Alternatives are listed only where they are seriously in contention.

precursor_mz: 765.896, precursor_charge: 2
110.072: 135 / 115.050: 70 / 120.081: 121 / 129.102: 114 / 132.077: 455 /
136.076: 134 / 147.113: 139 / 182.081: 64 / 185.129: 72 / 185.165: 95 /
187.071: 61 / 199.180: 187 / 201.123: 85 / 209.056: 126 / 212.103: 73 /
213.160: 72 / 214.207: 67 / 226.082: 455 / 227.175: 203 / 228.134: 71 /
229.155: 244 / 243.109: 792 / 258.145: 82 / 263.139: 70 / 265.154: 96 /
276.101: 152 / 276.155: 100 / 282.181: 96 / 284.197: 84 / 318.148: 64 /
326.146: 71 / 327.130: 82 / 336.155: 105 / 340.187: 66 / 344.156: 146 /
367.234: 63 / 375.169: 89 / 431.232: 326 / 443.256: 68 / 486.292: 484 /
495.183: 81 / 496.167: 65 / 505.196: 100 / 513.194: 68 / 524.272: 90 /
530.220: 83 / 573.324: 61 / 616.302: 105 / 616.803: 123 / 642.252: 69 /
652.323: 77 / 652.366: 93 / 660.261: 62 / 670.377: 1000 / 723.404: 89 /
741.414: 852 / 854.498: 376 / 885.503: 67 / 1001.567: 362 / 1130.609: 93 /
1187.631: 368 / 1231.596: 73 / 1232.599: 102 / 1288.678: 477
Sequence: NQTGEFIAPSPIEK [very strong, 99%]
Modified residues: none
Molecular formula: C68H107N17O23
Monoisotopic mass: 1529.7726 Da
Cleavages seen: 11 of 13
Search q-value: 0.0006
Measured neutral mass: 1529.777 Da
Residues whose order the peaks leave open: N1-Q2, P11-I12
Identified fragments: 147.113 is y1, 276.155 is y2, 486.292 is y4, 573.324 is y5, 670.377 is y6, 741.414 is y7, 854.498 is y8, 1001.567 is y9, 1130.609 is y10, 1187.631 is y11, 1288.678 is y12, 243.109 is b2, 344.156 is b3, 530.220 is b5, 129.102 is y1-H2O, 258.145 is y2-H2O, 652.366 is y6-H2O, 723.404 is y7-H2O, 226.082 is b2-NH3, 326.146 is b3-H2O, 327.130 is b3-NH3, 513.194 is b5-NH3, 660.261 is b6-NH3, 185.129 is internal-IA, 187.071 is internal-GE, 282.181 is internal-IAP, 340.187 is internal-PIE, 524.272 is internal-PSPIE, 120.081 is imm F

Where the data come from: Species sampled: Legionella pneumophila. Protease used: trypsin. How were the spectra acquired? On Q Exactive, using HCD.